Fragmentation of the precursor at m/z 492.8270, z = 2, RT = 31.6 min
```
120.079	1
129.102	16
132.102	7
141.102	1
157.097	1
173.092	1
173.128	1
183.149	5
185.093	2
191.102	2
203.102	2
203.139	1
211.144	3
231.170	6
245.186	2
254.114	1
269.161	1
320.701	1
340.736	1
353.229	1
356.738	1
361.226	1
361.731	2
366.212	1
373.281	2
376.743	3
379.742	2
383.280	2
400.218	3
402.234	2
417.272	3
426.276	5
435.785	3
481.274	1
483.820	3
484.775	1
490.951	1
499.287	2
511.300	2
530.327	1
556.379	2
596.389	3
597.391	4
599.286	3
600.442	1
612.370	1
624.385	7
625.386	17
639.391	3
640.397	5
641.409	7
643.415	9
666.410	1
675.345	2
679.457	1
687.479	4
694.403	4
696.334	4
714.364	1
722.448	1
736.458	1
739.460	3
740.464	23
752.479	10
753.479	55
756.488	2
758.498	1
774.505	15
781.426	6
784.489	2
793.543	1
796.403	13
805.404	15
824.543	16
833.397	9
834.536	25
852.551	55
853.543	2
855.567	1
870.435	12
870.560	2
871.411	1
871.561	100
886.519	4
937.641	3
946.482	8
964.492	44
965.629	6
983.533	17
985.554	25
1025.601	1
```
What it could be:
- IPSSKVKLL (98%)
Formula: C46H85N11O12
Bonds covered: 7 of 8
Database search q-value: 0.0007
Protein: Microtubule-associated protein 10 (MAP10, Q9P2G4)
Order not shown by the fragments: K5-V6
Annotation: 132.102 (y(1)+), 183.149 (a(2)+), 211.144 (b(2)+), 245.186 (y(2)+), 361.731 (b(7)-H2O++), 373.281 (y(3)+), 400.218 (PSSK internal), 402.234 (SSKV internal), 483.820 (parent-H2O++), 499.287 (PSSKV internal), 600.442 (y(5)+), 612.370 (b(6)+), 687.479 (y(6)+), 722.448 (b(7)-H2O+), 740.464 (b(7)+), 756.488 (y(7)-H2O+), 774.505 (y(7)+), 853.543 (b(8)+), 871.561 (y(8)+)

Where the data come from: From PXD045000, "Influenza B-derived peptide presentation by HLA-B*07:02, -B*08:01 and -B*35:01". This one is from Homo sapiens. Recorded for this sample: strain: C1R.B*07:02; material: B-lymphoblastoid cells; genotype: transfected with HLA-B*07:02; treatment: uninfected; extract: HLA class I peptides immunopurified with W6/32 antibody; fraction: pool 7. A protease was not used on the sample before the peptides were measured. The mass spectrometer was Q Exactive.